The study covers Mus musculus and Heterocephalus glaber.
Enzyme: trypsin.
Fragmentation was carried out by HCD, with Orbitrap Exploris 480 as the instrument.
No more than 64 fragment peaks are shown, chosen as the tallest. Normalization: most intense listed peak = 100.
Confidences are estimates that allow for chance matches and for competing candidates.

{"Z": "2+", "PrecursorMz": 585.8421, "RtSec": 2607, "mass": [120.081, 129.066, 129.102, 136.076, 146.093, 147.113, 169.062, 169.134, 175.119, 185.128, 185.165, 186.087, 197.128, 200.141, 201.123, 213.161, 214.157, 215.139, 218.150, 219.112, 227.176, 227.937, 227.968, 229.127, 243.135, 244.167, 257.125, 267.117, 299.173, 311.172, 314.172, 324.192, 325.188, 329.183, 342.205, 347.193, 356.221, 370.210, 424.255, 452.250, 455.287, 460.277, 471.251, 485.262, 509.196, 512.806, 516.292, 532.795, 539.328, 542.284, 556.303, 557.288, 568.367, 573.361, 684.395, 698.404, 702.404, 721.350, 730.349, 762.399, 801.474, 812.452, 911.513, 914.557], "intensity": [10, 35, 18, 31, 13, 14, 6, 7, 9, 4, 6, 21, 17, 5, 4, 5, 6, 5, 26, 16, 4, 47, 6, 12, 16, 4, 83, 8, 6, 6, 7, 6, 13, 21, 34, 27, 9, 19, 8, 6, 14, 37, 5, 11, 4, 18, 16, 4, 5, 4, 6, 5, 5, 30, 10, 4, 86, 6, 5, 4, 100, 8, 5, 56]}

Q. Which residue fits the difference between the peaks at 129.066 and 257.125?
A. Gap: 128.059 | Match: glutamine (Q) | Residue mass: 128.059

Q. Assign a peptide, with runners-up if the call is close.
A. AGQLVEILEAK
Chance of being right: 99%

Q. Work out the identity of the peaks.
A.
129.066 → b2
129.102 → y1-H2O
147.113 → y1
185.165 → LV-CO internal
186.087 → GQ internal
200.141 → y2-H2O
201.123 → y2-NH3
213.161 → LV internal
215.139 → EI-CO internal
218.150 → y2
227.176 → IL internal
229.127 → a3
243.135 → EI internal
257.125 → b3
299.173 → GQL internal
314.172 → LEA internal
324.192 → LVE-H2O internal
329.183 → y3-H2O
342.205 → LVE internal
347.193 → y3
356.221 → EIL internal
370.210 → b4
452.250 → b5-NH3
455.287 → LVEI internal
460.277 → y4
485.262 → EILE internal
512.806 → y9-H2O++
573.361 → y5
684.395 → y6-H2O
702.404 → y6
801.474 → y7
914.557 → y8

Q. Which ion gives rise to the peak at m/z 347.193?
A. The peak at m/z 347.193 is assigned to y3, which represents the last 3 residues (EAK), charge 1+.

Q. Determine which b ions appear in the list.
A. b2, b3 and b4.

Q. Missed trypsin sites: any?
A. Zero missed sites.

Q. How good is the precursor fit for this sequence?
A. Calc. m/z 585.8401, error +3.5 ppm.